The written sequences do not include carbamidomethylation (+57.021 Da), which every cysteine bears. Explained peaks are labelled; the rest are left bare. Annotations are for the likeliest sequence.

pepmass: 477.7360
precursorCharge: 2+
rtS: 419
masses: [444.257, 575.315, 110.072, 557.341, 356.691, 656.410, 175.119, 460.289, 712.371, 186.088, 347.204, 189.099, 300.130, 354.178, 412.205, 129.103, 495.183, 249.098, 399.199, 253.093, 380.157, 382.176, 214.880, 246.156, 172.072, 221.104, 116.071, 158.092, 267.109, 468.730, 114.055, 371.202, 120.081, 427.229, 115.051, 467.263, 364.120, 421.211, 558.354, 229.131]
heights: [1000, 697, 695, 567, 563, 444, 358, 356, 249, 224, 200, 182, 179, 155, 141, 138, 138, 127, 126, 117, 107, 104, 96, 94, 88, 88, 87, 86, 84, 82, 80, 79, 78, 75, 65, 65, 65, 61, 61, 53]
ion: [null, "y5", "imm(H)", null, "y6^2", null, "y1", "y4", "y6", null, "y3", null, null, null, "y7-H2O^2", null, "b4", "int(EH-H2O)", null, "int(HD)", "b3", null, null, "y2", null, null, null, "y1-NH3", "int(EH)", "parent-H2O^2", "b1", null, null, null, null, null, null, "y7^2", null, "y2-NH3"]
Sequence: [Acetyl]-AEHDLTAR
Match confidence: almost certain
Formula: C39H63N13O15
Calculated monoisotopic mass: 953.4567 Da
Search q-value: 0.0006
Taxon: Brachypodium distachyon
Precursor neutral mass: 953.457 Da
Looks chimeric with: GGGQVIPTAR (2+, m/z 478.27): 115.051 (b2); 172.072 (b3); 300.130 (b4); 399.199 (b5); 444.257 (y4); 557.341 (y5); 656.410 (y6)

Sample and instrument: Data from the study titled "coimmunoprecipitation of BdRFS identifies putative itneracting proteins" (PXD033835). The specimen is from Brachypodium distachyon. Conditions of this sample: material: leaf; health: healthy; extract: co-immunoprecipitation eluate, in-gel trypsin digest. Protein cleavage by trypsin. Spectra from Q Exactive HF, fragmentation method HCD.